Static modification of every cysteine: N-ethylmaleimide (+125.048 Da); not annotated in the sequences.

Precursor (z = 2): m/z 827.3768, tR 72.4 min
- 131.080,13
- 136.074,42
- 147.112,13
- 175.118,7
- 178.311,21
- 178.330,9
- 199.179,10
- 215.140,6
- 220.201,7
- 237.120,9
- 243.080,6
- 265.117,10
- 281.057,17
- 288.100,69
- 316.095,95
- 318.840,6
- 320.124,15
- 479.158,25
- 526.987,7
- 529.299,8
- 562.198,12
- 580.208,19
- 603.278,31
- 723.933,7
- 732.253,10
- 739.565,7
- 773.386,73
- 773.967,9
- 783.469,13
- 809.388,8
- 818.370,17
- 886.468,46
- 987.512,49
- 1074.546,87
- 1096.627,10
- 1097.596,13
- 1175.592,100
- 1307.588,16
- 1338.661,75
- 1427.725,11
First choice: SCYTSTLGLCVEK [0.99]
PTMs: only the fixed ones; Error: -2.1 ppm; Backbone bonds with an ion: 8 of 12; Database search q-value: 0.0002; Order taken from the database: S1-C2, G8-L9, C10-E12
Annotated peaks:
- 131.080,13 <?>
- 136.074,42 <imm Y>
- 147.112,13 <y1>
- 175.118,7 <?>
- 178.311,21 <?>
- 178.330,9 <?>
- 199.179,10 <?>
- 215.140,6 <int(TL)>
- 220.201,7 <?>
- 237.120,9 <?>
- 243.080,6 <?>
- 265.117,10 <int(YT)>
- 281.057,17 <?>
- 288.100,69 <a2>
- 316.095,95 <b2>
- 318.840,6 <?>
- 320.124,15 <?>
- 479.158,25 <b3>
- 526.987,7 <?>
- 529.299,8 <?>
- 562.198,12 <b4-H2O>
- 580.208,19 <b4>
- 603.278,31 <y4>
- 723.933,7 <?>
- 732.253,10 <?>
- 739.565,7 <?>
- 773.386,73 <y6>
- 773.967,9 <?>
- 783.469,13 <?>
- 809.388,8 <?>
- 818.370,17 <precursor-H2O²⁺>
- 886.468,46 <y7>
- 987.512,49 <y8>
- 1074.546,87 <y9>
- 1096.627,10 <?>
- 1097.596,13 <?>
- 1175.592,100 <y10>
- 1307.588,16 <?>
- 1338.661,75 <y11>
- 1427.725,11 <?>

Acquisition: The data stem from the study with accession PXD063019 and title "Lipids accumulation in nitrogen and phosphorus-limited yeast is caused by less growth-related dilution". The study covers Yarrowia lipolytica and Rhodotorula toruloides. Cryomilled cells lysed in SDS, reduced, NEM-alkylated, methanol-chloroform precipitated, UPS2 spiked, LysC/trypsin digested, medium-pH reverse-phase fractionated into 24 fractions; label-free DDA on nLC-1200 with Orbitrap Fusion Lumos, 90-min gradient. enzyme=trypsin. Fragmentation was carried out by HCD.